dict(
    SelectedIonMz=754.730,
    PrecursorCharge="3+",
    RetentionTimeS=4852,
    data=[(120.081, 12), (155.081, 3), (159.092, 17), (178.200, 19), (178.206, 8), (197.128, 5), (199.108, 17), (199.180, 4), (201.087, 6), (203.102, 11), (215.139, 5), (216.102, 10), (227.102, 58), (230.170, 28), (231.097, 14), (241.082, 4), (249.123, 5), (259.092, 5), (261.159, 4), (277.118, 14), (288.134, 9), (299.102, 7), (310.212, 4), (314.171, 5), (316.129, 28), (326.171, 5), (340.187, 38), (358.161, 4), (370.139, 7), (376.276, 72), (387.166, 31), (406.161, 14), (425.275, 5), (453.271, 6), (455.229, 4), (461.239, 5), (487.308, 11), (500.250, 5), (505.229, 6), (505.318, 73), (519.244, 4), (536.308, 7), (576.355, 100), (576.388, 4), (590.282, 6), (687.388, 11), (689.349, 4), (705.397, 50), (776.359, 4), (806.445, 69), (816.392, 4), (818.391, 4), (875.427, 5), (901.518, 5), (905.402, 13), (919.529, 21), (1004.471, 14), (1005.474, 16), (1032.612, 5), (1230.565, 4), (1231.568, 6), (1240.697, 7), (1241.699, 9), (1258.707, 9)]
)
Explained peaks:
* 576.355 = y3
* 505.318 = y2
* 376.276 = y1
* 806.445 = y5
* 227.102 = int. PE
* 705.397 = y4
* 340.187 = int. PEL
* 387.166 = b3
* 230.170 = whole tag
* 316.129 = b2
* 919.529 = y6
* 199.108 = int. PE-CO
* 159.092 = imm. W
* 1005.474 = b8 M+1
* 231.097 = int. TE
* 406.161 = int. FEE
* 277.118 = int. FE
* 1004.471 = b8
* 905.402 = b7
* 120.081 = imm. F
* 203.102 = int. TE-CO
* 487.308 = y2-H2O
* 687.388 = y4-H2O
* 288.134 = a2
* 1258.707 = y9
* 1241.699 = y9-H2O M+1
* 1240.697 = y9-H2O
* 453.271 = int. PELL
* 201.087 = int. EA
* 505.229 = int. FEEV
* 197.128 = int. VP
* 259.092 = int. EE
* 500.250 = b4
* 314.171 = int. EAL
* 215.139 = int. LT
* 326.171 = int. EVP
* 901.518 = y6-H2O
* 461.239 = int. EALF
* 1032.612 = y7
* 249.123 = int. FE-CO
* 261.159 = int. LF
* 519.244 = int. LFEE
* 241.082 = int. EE-H2O
* 358.161 = int. EEV
* 776.359 = b6
* 1230.565 = b10
Potential peptides:
1. WEALFEEVPELLTEAEK[TMT6plex] (99%)
Molecular formula: C102[13C]4H161N20[15N]O33 | Calculated monoisotopic mass: 2261.1670 Da | Share of listed intensity explained: 89% | Backbone bonds with an ion: 13 of 16 | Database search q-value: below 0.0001 | Source protein: Bifunctional purine biosynthesis protein ATIC (Atic, Q9CWJ9)

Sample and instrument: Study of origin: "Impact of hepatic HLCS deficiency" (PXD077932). organism=Mus musculus. The sample: run type: fraction series; material: liver; genotype: Hlcs floxed; time: 24 h fasted; tmt mix: eGFP-injected control and iCre-injected Hlcs liver knockout; fraction: 17. The proteins underwent trypsin digestion. Mass spectrometer Orbitrap Fusion Lumos, fragmentation HCD.